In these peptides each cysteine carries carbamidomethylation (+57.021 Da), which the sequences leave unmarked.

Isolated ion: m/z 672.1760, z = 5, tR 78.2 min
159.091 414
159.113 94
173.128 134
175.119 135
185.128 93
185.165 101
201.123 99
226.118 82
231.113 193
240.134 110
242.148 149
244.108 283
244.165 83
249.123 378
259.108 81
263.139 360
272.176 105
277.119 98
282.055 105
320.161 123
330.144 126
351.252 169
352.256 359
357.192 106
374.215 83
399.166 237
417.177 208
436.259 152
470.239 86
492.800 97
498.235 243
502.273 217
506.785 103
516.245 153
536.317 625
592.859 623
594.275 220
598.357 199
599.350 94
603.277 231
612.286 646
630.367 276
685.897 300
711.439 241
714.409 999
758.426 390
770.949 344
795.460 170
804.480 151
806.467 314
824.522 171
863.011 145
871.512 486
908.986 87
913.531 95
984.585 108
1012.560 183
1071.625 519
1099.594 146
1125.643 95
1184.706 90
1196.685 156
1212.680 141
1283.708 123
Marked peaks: [(159.091, "imm(W)"), (173.128, "int(IS-CO)"), (175.119, "y(1)+"), (185.128, "int(LA)"), (201.123, "int(IS)"), (226.118, "int(PQ)"), (242.148, "int(IQ)"), (244.108, "int(GW)"), (249.123, "a(2)+"), (259.108, "b(2)-H2O+"), (277.119, "b(2)+"), (320.161, "a(3)+"), (330.144, "b(3)-H2O+"), (357.192, "int(LGW)"), (374.215, "y(3)+"), (417.177, "b(4)-H2O+"), (436.259, "y(7)++"), (492.800, "y(8)++"), (502.273, "y(4)+"), (516.245, "b(5)-H2O+"), (536.317, "y(9)++"), (592.859, "y(10)++"), (603.277, "b(6)-H2O+"), (630.367, "y(5)+"), (685.897, "y(11)++"), (714.409, "y(12)++"), (758.426, "y(6)+"), (770.949, "y(13)++"), (806.467, "y(14)++"), (863.011, "y(15)++"), (871.512, "y(7)+"), (908.986, "b(17)++"), (984.585, "y(8)+"), (1071.625, "y(9)+"), (1184.706, "y(10)+")]
Assignment: EFASVSPQKSCKLAVIALGWISIIQKQAQR - 0.99
Molecular formula: C151H250N42O42S
Mass error: -0.1 ppm
Bond coverage: 15 of 29
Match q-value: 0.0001
Source protein: Lethal (3) 80Fj, isoform A (l(3)80Fj, Q7PLL6)
Neutral mass: 3355.844 Da
Residues the ladder does not order: E1-F2, A3-V15, A28-Q29

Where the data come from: The origin of the sample is Drosophila melanogaster. Sample conditions: material: ovary; genotype: transgenic Zucchini-TurboID; treatment: bait: Zucchini-TurboID; extract: streptavidin-enriched biotinylated peptides. Protease used: trypsin. Instrument = Orbitrap Eclipse; fragmentation = HCD.